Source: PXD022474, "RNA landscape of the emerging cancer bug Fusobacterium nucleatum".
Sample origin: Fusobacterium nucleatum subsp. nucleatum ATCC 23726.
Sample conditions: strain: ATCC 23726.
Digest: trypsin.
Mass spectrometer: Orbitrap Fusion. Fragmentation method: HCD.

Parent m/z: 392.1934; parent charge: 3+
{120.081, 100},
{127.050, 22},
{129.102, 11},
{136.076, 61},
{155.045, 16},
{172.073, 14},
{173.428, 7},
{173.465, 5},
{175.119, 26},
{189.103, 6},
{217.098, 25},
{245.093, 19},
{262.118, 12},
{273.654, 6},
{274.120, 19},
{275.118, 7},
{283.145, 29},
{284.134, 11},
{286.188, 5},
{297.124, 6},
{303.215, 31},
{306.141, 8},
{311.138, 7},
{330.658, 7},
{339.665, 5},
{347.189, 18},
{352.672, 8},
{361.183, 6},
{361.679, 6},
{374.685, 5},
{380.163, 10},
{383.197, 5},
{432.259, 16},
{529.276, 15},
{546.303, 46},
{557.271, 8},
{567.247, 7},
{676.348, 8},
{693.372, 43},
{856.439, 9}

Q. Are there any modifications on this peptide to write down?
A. Modifications to report: none.

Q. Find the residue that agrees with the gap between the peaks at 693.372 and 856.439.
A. Here the gap is 163.067, a match for tyrosine (Y) with its residue mass of 163.063.

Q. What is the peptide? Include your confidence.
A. GNFYFNEKR (prob. 99%)

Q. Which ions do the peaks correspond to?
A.
- Imm-F, 120.081
- Imm-Y, 136.076
- b2-17, 155.045
- b2, 172.073
- y1, 175.119
- internal NF, 262.118
- y4(2+), 273.654
- internal FY-28, 283.145
- y2-17, 286.188
- y2, 303.215
- internal FY, 311.138
- y5(2+), 347.189
- y3, 432.259
- y4-17, 529.276
- y4, 546.303
- y5-17, 676.348
- y5, 693.372
- y6, 856.439

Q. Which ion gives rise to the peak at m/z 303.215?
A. m/z 303.215 is due to y2, that is, the last 2 residues (KR), charge 1+.

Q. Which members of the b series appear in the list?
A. b2.

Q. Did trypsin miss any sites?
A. Cleavage did not occur after K8; the total is 1.

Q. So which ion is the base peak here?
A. Peak m/z 120.081 -> Imm-F: the immonium ion of phenylalanine.